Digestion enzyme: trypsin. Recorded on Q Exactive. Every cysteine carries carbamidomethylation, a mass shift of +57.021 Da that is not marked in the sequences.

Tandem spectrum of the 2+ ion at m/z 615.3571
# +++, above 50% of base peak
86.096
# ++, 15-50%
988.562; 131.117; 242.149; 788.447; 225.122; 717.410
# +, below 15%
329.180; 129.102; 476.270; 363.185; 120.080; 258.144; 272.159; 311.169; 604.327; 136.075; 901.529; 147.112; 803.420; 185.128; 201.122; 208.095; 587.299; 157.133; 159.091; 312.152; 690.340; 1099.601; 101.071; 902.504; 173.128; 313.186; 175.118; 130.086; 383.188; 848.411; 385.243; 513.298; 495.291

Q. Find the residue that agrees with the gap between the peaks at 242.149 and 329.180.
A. A residue mass of 87.032, that of serine (S), matches the observed gap of 87.031.

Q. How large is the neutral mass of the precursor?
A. Subtract 1.00728 from the m/z and multiply the result by 2: 1228.700 Da.

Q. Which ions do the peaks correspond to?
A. 147.11 (y(1)), 363.19 (y(3)), 476.27 (y(4)), 604.33 (y(5)), 717.41 (y(6)), 788.45 (y(7)), 901.53 (y(8)), 988.56 (y(9)), 242.15 (b(2)), 329.18 (b(3)), 513.30 (b(5)), 129.10 (y(1)-H2O), 130.09 (y(1)-NH3), 258.14 (y(2)-H2O), 587.30 (y(5)-NH3), 1099.60 (y(10)-NH3), 225.12 (b(2)-NH3), 311.17 (b(3)-H2O), 312.15 (b(3)-NH3), 495.29 (b(5)-H2O), 157.13 (int LA-CO), 173.13 (int SL-CO), 185.13 (int LA), 201.12 (int SL), 272.16 (int SLA), 313.19 (int ALQ), 385.24 (int SLAL), 86.10 (L/I immonium), 101.07 (Q immonium)

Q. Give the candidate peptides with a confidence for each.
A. LQSLALQLSEK
Assignment confidence: 99%

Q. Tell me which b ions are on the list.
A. b2, b3 and b5.

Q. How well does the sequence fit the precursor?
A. Calc. m/z 615.3586, error -2.5 ppm.